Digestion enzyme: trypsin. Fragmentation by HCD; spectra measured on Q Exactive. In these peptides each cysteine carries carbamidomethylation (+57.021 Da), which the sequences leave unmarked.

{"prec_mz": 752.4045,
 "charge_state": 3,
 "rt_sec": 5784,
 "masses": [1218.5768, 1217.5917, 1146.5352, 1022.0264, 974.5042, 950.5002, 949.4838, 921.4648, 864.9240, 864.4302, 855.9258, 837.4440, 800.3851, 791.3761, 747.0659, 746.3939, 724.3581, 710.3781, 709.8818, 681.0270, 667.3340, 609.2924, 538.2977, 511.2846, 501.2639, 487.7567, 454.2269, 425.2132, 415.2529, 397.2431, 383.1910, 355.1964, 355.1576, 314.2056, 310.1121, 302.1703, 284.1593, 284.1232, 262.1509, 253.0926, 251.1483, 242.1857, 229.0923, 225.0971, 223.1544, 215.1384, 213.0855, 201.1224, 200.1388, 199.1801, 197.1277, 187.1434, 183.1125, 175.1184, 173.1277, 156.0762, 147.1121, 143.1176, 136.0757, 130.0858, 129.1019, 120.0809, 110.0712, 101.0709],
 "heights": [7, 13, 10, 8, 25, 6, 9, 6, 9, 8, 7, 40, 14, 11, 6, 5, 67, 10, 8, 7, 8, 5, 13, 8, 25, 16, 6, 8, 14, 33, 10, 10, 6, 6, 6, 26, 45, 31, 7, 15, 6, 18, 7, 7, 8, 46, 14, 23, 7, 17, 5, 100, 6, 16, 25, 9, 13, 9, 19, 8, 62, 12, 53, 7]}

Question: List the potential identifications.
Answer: TLSIIKPDAVAGN(+0.98)HIGEIYSR
Estimated confidence: good, 95%
Alternatives: n/a

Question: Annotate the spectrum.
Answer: 110.0712 = immonium H, 136.0757 = immonium Y, 173.1277 = int. LS-CO, 175.1184 = y1, 183.1125 = int. LS-H2O, 187.1434 = a2, 197.1277 = b2-H2O, 201.1224 = int. LS, 213.0855 = int. PD, 215.1384 = b2, 223.1544 = int. HI-CO, 225.0971 = int. N(+0.98)H-CO, 242.1857 = int. IK, 251.1483 = int. HI, 253.0926 = int. N(+0.98)H, 262.1509 = y2, 284.1232 = int. PDA, 284.1593 = b3-H2O, 302.1703 = b3, 310.1121 = int. GN(+0.98)H, 314.2056 = int. LSI, 383.1910 = int. PDAV, 397.2431 = b4-H2O, 415.2529 = b4, 425.2132 = y3, 454.2269 = int. PDAVA, 487.7567 = y8++, 538.2977 = y4, 609.2924 = y11++, 667.3340 = y5, 681.0270 = y19+++, 709.8818 = b14++, 710.3781 = b14++ isotope, 724.3581 = y6, 746.3939 = prec-H2O+++, 791.3761 = y15-H2O++, 800.3851 = y15++, 837.4440 = y7, 855.9258 = y16-NH3++, 864.4302 = y16++, 864.9240 = y16++ isotope, 974.5042 = y8, 1146.5352 = y10, 1217.5917 = y11